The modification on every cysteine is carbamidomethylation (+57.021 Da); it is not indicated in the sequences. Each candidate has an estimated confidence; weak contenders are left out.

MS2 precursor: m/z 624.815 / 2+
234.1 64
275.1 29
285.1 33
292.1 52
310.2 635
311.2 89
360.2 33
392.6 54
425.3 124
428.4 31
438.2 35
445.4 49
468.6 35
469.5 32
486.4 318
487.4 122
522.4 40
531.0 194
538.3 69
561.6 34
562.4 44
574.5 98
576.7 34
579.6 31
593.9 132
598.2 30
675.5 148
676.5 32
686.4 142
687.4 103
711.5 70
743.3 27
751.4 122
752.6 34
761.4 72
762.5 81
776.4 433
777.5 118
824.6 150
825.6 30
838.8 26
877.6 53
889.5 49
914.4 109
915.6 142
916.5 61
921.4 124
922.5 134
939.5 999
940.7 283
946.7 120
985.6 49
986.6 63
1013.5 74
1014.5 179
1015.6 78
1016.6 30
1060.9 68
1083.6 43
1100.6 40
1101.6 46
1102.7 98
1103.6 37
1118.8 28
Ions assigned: {"310.2": "y2 +YK", "425.3": "y3 +D", "675.5": "y5 +HI", "776.4": "y6 +T", "946.7": "y8 +GI", "531.0": "y9++ +N", "360.2": "b4", "711.5": "b7 +ITH", "824.6": "b8 +I", "939.5": "b9 +D", "1102.7": "b10 +Y", "922.5": "b9-NH3", "574.5": "y10++ or b6", "676.5": "y5 iso1", "777.5": "y6 iso1", "825.6": "b8 iso1", "940.7": "b9 iso1", "1103.6": "b10 iso1"}
Ranking:
* TSNGITHIDYK [0.99]
Formula: C54H85N15O19
Explained intensity: 54%
Cleavages seen: 9 of 10
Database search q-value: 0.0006
Protein match: Small ribosomal subunit protein bS18 (rpsR, P21475)
Position in protein: 19-29
Specificity: one end was not made by the enzyme

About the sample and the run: Source species: Bacillus subtilis subsp. subtilis str. 168. Sample conditions: strain: 168; material: cells; medium: LB; extract: anti-FLAG affinity pull-down, in-gel tryptic digest. Proteins were proteolysed with trypsin. Instrument = Q Exactive Plus. Expect fragment mass errors of up to 0.5 m/z.